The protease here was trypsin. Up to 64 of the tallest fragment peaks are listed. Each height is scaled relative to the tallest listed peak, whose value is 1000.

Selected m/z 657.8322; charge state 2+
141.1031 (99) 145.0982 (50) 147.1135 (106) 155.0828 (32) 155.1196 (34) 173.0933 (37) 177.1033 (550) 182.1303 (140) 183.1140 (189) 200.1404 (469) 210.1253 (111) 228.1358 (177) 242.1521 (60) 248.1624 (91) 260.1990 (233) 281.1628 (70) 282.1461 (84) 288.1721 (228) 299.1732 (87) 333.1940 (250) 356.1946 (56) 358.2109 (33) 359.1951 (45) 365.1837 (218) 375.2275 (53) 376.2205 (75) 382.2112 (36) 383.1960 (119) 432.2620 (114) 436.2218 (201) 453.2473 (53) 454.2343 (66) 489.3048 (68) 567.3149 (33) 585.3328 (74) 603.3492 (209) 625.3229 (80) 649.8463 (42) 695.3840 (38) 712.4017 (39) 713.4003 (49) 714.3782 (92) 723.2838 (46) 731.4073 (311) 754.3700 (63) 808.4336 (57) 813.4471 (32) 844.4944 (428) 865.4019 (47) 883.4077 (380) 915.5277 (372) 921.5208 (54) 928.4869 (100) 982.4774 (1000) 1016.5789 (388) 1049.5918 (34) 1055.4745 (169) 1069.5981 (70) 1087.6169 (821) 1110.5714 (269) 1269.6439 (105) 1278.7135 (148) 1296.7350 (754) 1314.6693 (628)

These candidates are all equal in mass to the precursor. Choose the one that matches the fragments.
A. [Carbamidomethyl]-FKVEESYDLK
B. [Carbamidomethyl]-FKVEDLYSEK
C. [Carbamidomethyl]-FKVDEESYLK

Answer: A, [Carbamidomethyl]-FKVEESYDLK. The matched b and y ions number 11 for A, 7 for B and 8 for C.

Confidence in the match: 85%
Identified fragments: 147.11 [y1] | 260.20 [y2] | 375.23 [y3] | 625.32 [y5] | 754.37 [y6] | 883.41 [y7] | 982.48 [y8] | 1110.57 [y9] | 333.19 [b2] | 432.26 [b3] | 1055.47 [b8] | 865.40 [y7-H2O] | 177.10 [a1] | 1314.67 [precursor]